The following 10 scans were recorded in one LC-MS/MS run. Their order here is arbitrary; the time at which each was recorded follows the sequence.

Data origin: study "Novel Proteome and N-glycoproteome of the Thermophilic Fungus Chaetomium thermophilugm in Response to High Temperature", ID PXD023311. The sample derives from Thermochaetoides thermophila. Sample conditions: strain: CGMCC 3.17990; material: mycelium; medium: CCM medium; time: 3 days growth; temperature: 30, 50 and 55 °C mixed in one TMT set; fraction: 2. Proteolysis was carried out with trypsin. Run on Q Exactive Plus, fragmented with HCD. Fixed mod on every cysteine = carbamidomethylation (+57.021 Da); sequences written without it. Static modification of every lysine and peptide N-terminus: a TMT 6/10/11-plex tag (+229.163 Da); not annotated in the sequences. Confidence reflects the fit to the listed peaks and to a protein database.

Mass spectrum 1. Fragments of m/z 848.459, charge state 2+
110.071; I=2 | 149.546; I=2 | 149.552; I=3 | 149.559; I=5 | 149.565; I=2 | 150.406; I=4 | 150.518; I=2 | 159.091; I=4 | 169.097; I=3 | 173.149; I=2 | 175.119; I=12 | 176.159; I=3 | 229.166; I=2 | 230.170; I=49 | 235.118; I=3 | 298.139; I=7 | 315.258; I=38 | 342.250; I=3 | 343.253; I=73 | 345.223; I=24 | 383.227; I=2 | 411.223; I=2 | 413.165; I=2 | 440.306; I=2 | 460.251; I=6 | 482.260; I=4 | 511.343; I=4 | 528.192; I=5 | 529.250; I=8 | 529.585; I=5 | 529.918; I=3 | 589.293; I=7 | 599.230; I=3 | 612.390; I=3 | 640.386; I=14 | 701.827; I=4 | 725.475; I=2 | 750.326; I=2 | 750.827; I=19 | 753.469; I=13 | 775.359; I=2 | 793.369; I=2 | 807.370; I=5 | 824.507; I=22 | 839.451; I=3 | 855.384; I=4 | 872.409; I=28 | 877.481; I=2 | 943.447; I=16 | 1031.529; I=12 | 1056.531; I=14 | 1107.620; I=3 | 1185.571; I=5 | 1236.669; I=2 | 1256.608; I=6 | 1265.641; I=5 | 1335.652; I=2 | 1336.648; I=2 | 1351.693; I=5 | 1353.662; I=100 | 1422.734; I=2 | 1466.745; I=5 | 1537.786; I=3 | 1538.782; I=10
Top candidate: LPAEIAPGEEDAVR
P(correct): 99%
Peak labels:
int. PA: 169.097
y1: 175.119
cleaved tag: 230.170
int. PAE: 298.139
a1: 315.258
b1: 343.253
y3: 345.223
int. PAEI: 411.223
int. PGEE: 413.165
b2: 440.306
y4: 460.251
int. PAEIA: 482.260
b3: 511.343
int. PGEED: 528.192
y5: 589.293
int. PGEEDA: 599.230
a4: 612.390
b4: 640.386
a5: 725.475
b5: 753.469
y7: 775.359
b6: 824.507
parent-H2O++: 839.451
y8-NH3: 855.384
y8: 872.409
y9: 943.447
y10: 1056.531
b9: 1107.620
y11: 1185.571
b10: 1236.669
y12: 1256.608
y13-H2O: 1335.652
y13-H2O iso1: 1336.648
b11: 1351.693
y13: 1353.662
b12: 1422.734
RT: 21.4 min

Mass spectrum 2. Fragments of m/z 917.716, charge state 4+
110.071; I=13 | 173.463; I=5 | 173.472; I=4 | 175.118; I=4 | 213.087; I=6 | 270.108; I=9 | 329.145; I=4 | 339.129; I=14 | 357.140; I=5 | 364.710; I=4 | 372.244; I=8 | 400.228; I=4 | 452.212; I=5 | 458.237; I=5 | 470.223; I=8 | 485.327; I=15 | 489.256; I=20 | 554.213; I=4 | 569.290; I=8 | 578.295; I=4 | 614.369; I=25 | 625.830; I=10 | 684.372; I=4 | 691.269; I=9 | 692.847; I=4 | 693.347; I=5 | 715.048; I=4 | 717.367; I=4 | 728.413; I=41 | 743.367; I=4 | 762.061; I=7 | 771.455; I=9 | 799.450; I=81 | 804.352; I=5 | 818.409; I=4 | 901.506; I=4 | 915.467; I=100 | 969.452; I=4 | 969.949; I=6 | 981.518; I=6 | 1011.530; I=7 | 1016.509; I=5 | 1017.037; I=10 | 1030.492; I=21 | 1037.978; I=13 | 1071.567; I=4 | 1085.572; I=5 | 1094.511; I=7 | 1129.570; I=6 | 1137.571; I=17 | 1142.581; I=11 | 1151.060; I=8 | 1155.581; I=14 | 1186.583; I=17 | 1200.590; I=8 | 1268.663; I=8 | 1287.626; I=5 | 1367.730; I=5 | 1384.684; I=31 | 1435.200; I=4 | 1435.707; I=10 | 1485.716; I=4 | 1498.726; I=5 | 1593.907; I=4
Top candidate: AALENAPDGSIVLLHACAHNPTGVDPTLDQWR
P(correct): 99%
Peak labels:
imm. H: 110.071
y1: 175.118
int. PD: 213.087
int. PDG: 270.108
int. PDGS: 357.140
b2: 372.244
y7++: 458.237
int. PDGSI: 470.223
b3: 485.327
y3: 489.256
int. PDGSIV: 569.290
b4: 614.369
y12++: 692.847
y12++ iso1: 693.347
y5: 717.367
b5: 728.413
b20+++: 762.061
a6: 771.455
b6: 799.450
y6: 818.409
b16++: 901.506
y7: 915.467
y17++: 969.452
y17++ iso1: 969.949
b17++: 981.518
b8: 1011.530
b18++: 1017.037
y8: 1030.492
y18++: 1037.978
b19++: 1085.572
y19++: 1094.511
y9: 1129.570
b10-H2O: 1137.571
b20++: 1142.581
y20++: 1151.060
b10: 1155.581
y10: 1186.583
y21++: 1200.590
b11: 1268.663
y11: 1287.626
b12: 1367.730
y12: 1384.684
y26++: 1435.200
y26++ iso1: 1435.707
y13: 1498.726
b14: 1593.907
RT: 26.6 min

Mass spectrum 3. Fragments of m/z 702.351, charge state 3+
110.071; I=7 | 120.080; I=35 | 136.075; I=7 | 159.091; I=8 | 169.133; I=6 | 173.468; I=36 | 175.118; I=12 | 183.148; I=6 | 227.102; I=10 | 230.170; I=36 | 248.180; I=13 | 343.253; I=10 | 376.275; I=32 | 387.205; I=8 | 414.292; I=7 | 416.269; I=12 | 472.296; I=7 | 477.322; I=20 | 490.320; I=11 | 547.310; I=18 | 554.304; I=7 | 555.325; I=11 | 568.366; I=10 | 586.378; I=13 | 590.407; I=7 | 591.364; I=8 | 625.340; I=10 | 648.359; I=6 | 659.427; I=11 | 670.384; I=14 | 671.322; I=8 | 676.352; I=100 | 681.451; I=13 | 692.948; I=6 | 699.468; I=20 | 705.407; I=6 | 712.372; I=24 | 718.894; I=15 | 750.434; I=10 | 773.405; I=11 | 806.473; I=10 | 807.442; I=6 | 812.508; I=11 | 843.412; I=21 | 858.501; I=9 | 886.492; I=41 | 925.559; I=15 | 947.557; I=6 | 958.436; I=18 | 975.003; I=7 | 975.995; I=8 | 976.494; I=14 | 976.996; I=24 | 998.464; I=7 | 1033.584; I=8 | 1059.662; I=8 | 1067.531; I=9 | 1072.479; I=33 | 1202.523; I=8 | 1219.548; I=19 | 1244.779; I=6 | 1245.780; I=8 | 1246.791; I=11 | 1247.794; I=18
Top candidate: SVMEPLFNDMSAHLER
P(correct): 99%
Peak labels:
imm. H: 110.071
imm. F: 120.080
y1: 175.118
int. EP: 227.102
cleaved tag: 230.170
b2: 416.269
b3: 547.310
y4: 554.304
y5: 625.340
a4: 648.359
b4: 676.352
y6: 712.372
b5: 773.405
y7: 843.412
b6: 886.492
y8: 958.436
y9: 1072.479
y10-NH3: 1202.523
y10: 1219.548
RT: 29.7 min

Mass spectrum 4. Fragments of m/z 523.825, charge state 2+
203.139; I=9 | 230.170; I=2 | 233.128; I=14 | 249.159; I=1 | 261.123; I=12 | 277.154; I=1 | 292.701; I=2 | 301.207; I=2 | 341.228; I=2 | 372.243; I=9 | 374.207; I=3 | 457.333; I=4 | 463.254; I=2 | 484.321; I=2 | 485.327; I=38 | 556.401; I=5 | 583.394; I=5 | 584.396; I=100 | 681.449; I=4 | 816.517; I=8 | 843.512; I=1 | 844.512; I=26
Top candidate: AALVPYLA
P(correct): 99%
Peak labels:
y2: 203.139
cleaved tag: 230.170
int. PY-CO: 233.128
int. YL-CO: 249.159
int. PY: 261.123
int. YL: 277.154
b1: 301.207
b2: 372.243
int. PYL: 374.207
a3: 457.333
y4: 463.254
b3: 485.327
a4: 556.401
b4: 584.396
b5: 681.449
a6: 816.517
b6: 844.512
RT: 32.3 min

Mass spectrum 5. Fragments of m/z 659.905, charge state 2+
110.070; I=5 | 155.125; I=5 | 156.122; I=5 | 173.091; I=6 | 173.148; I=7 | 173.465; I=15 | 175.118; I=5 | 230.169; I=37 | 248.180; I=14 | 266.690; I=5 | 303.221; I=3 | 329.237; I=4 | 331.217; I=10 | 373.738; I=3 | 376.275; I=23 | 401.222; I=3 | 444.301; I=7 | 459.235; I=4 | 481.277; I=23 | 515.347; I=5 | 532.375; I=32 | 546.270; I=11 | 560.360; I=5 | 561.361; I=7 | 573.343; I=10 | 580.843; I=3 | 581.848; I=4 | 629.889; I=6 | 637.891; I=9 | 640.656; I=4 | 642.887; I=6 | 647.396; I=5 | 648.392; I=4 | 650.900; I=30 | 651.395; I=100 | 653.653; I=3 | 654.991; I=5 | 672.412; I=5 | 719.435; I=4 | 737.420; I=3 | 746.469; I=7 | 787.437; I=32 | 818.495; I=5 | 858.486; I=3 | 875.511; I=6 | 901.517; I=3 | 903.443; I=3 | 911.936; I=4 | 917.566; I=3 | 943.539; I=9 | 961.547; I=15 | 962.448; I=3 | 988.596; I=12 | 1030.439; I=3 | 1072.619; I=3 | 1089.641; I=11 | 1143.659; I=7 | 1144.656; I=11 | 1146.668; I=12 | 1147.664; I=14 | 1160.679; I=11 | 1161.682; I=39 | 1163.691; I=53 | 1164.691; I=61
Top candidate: TIEVDRK
P(correct): 99%
Peak labels:
cleaved tag: 230.169
a1: 303.221
b1: 331.217
y4++: 373.738
y1: 376.275
b2: 444.301
y2-NH3: 515.347
y2: 532.375
b3: 573.343
y3: 647.396
parent-H2O++: 650.900
parent-NH3++: 651.395
b4: 672.412
y4: 746.469
b5: 787.437
y5-NH3: 858.486
y5: 875.511
b6: 943.539
y6: 988.596
RT: 11.9 min

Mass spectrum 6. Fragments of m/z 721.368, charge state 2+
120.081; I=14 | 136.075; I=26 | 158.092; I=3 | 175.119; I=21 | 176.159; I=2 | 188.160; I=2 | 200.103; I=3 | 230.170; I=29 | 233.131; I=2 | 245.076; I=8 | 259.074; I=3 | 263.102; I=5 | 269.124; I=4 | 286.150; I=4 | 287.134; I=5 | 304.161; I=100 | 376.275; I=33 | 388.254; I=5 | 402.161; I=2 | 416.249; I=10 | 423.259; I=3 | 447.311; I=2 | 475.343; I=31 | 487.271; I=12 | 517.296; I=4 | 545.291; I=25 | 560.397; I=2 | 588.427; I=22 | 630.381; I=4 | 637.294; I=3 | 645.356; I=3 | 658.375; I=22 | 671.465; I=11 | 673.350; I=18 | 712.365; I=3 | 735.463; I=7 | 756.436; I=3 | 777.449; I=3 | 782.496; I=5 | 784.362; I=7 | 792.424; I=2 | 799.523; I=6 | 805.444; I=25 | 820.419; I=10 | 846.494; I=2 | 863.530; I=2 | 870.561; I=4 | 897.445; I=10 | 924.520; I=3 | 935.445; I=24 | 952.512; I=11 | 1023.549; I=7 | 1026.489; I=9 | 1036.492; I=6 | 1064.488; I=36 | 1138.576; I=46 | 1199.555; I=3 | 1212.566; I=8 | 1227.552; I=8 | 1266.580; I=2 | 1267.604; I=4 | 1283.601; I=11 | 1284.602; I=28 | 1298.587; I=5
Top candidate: WEIFFADER
P(correct): 99%
Peak labels:
imm. F: 120.081
y1-NH3: 158.092
y1: 175.119
cleaved tag: 230.170
int. DE: 245.076
y2-H2O: 286.150
y2-NH3: 287.134
y2: 304.161
a1: 388.254
y3-NH3: 402.161
b1: 416.249
a2: 517.296
b2: 545.291
a3: 630.381
y5: 637.294
b3: 658.375
parent-H2O++: 712.365
a4: 777.449
y6: 784.362
b4: 805.444
y7: 897.445
a5: 924.520
b5: 952.512
b6: 1023.549
y8: 1026.489
b7: 1138.576
RT: 33.4 min

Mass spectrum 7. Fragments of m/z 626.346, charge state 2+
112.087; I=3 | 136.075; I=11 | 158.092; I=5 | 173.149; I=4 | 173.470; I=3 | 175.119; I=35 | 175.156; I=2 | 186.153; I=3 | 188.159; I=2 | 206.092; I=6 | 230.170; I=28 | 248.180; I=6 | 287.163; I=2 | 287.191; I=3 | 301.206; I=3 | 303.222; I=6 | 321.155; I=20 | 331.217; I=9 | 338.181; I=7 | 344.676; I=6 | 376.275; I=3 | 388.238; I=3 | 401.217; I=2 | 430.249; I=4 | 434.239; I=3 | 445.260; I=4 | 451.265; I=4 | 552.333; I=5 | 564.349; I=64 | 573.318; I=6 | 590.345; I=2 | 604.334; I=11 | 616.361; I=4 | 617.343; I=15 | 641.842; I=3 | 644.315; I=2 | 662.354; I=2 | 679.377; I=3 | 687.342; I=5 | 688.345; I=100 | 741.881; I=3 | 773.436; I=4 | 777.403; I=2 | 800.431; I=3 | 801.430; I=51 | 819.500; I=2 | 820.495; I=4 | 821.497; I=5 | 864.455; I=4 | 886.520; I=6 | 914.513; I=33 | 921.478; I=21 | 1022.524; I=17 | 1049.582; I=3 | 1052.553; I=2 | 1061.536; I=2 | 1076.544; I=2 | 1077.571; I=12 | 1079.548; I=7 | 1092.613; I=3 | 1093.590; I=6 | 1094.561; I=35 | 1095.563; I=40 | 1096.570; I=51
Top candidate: TGGQDLIYR
P(correct): 99%
Peak labels:
imm. R-NH3: 112.087
imm. Y: 136.075
y1-NH3: 158.092
y1: 175.119
cleaved tag: 230.170
a1: 303.222
y2-NH3: 321.155
b1: 331.217
y2: 338.181
b2: 388.238
y3-NH3: 434.239
b3: 445.260
y3: 451.265
y4: 564.349
b4: 573.318
parent-H2O++: 617.343
y5-NH3: 662.354
y5: 679.377
b5: 688.345
a6: 773.436
b6: 801.430
y7: 864.455
a7: 886.520
b7: 914.513
y8: 921.478
a8: 1049.582
b8: 1077.571
RT: 15.7 min

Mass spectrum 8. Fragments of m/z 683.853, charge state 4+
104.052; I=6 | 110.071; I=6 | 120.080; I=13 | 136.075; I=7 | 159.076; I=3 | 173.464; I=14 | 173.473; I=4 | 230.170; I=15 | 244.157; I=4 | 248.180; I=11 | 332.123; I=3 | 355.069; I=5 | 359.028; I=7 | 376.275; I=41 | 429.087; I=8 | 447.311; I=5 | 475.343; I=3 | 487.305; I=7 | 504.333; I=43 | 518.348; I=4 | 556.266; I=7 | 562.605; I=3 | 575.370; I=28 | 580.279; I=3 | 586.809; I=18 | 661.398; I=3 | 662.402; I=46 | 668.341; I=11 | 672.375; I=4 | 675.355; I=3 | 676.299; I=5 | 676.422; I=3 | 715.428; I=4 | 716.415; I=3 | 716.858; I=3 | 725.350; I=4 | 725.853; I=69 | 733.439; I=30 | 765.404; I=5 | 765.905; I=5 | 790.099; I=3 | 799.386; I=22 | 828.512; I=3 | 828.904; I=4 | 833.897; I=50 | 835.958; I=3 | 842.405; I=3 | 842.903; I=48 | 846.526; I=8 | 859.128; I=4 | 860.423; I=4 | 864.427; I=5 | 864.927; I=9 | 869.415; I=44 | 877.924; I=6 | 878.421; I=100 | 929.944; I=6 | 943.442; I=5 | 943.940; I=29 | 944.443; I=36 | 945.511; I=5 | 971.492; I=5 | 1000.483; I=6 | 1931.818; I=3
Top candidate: LREEQTGEYDFSAMLASAQK
P(correct): 99%
Peak labels:
imm. M: 104.052
imm. F: 120.080
imm. Y: 136.075
int. TG: 159.076
cleaved tag: 230.170
y2-NH3++: 244.157
y1: 376.275
y2-NH3: 487.305
y2: 504.333
y3: 575.370
b8++: 586.809
y4: 662.402
b9++: 668.341
y5-H2O: 715.428
y5-NH3: 716.415
b10++: 725.853
y5: 733.439
b11++: 799.386
y6-H2O: 828.512
b12-H2O++: 833.897
b12++: 842.903
y6: 846.526
y14-H2O++: 864.927
b13-H2O++: 869.415
b13++: 878.421
b14++: 943.940
b14++ iso1: 944.443
b15++: 1000.483
RT: 28.1 min

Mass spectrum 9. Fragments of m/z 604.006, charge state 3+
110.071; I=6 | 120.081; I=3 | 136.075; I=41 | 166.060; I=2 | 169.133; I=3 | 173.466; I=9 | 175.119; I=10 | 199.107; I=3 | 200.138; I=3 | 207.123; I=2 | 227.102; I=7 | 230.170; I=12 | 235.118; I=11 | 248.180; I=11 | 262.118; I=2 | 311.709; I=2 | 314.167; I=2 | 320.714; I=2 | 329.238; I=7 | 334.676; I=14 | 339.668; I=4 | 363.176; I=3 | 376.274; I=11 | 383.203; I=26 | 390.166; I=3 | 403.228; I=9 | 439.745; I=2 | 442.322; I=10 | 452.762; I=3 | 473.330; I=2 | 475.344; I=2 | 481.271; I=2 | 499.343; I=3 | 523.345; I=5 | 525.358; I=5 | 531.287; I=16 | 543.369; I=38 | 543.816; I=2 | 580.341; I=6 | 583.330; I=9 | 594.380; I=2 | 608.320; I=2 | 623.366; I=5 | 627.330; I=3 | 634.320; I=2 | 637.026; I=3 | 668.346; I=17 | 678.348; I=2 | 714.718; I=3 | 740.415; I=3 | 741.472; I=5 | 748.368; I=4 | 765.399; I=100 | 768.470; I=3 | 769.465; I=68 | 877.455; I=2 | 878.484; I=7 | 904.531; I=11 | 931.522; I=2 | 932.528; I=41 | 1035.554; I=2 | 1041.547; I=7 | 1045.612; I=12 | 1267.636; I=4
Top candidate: VLTPEYLPHQVER
P(correct): 99%
Peak labels:
imm. H: 110.071
imm. Y: 136.075
y1: 175.119
int. TP: 199.107
int. PH-CO: 207.123
int. PE: 227.102
cleaved tag: 230.170
int. PH: 235.118
b1: 329.238
y5++: 334.676
int. PHQ: 363.176
y6++: 383.203
int. PEY: 390.166
y3: 403.228
y7++: 439.745
b2: 442.322
b3-H2O: 525.358
y4: 531.287
b3: 543.369
y10++: 634.320
y5: 668.346
a5: 741.472
y6-NH3: 748.368
y6: 765.399
b5: 769.465
y7: 878.484
a6: 904.531
b6: 932.528
y8: 1041.547
b7: 1045.612
y10: 1267.636
RT: 20.3 min

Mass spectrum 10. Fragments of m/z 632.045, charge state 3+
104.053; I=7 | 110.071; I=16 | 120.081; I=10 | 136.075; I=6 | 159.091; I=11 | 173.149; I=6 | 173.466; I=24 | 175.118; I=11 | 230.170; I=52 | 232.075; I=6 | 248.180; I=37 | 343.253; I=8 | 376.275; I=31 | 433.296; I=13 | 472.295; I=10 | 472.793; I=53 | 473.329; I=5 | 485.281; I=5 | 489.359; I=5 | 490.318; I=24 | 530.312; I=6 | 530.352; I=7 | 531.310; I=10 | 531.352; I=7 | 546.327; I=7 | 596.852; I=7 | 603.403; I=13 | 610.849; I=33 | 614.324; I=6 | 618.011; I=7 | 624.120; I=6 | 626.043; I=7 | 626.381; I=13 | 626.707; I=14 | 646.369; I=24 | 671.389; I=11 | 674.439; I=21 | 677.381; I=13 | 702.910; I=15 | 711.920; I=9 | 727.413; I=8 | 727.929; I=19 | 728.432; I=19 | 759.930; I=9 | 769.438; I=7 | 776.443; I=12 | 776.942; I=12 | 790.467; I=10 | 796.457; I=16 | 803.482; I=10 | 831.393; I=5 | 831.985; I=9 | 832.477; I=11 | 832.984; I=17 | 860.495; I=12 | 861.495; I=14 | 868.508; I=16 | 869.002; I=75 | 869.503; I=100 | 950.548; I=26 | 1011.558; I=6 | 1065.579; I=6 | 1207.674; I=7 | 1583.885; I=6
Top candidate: LEKDFEAINK
P(correct): 99%
Peak labels:
imm. F: 120.081
cleaved tag: 230.170
b1: 343.253
y1: 376.275
b2: 472.295
b4++: 472.793
y2: 490.318
b5++: 546.327
y3: 603.403
b6++: 610.849
parent-H2O+++: 626.043
parent-H2O+++ iso1: 626.381
b7++: 646.369
y4: 674.439
b8++: 702.910
y8++: 711.920
b9++: 759.930
y9++: 776.443
y9++ iso1: 776.942
y5: 803.482
y6: 950.548
y7: 1065.579
RT: 22.5 min